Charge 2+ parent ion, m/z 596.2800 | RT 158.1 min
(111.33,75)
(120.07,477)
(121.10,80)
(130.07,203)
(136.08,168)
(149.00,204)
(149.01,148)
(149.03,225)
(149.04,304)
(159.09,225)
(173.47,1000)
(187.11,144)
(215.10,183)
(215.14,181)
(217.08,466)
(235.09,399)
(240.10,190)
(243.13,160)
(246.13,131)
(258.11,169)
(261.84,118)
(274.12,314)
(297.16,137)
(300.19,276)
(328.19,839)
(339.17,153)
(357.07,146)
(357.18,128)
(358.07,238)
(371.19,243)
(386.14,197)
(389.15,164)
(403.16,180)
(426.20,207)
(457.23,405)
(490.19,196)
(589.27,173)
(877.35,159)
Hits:
1. (fo)-SVIEQVSWDT (probable, 85%)
Modifications: formylation on the N-terminus
Elemental formula: C52H78N12O20
Monoisotopic mass: 1190.5455 Da
Precursor mass error: -0.1 ppm
Cleavages seen: 5 of 9
Protein match: Myosin phosphatase Rho-interacting protein (MPRIP, Q6WCQ1)
Position in protein: 1016-1025
Measured neutral mass: 1190.545 Da
Residues the ladder does not order: S1-V2, Q5-W8
Labelled peaks: 120.07 y1 | 235.09 y2 | 215.10 b2 | 328.19 b3 | 457.23 b4 | 217.08 y2-H2O | 403.16 y3-H2O | 490.19 y4-H2O | 589.27 y5-H2O | 187.11 a2 | 300.19 a3 | 215.14 internal-IE-CO | 240.10 internal-EQ-H2O | 243.13 internal-IE | 246.13 internal-SW-CO | 258.11 internal-EQ | 274.12 internal-SW | 371.19 internal-IEQ | 389.15 internal-SWD | 159.09 imm. W

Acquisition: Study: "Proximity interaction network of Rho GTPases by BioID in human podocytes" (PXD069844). The sample is from Homo sapiens. The sample: material: immortalized podocytes, streptavidin pulldown; treatment: BioID bait Cdc42; genotype: wild type. The protease used was trypsin. Measured on Orbitrap Fusion.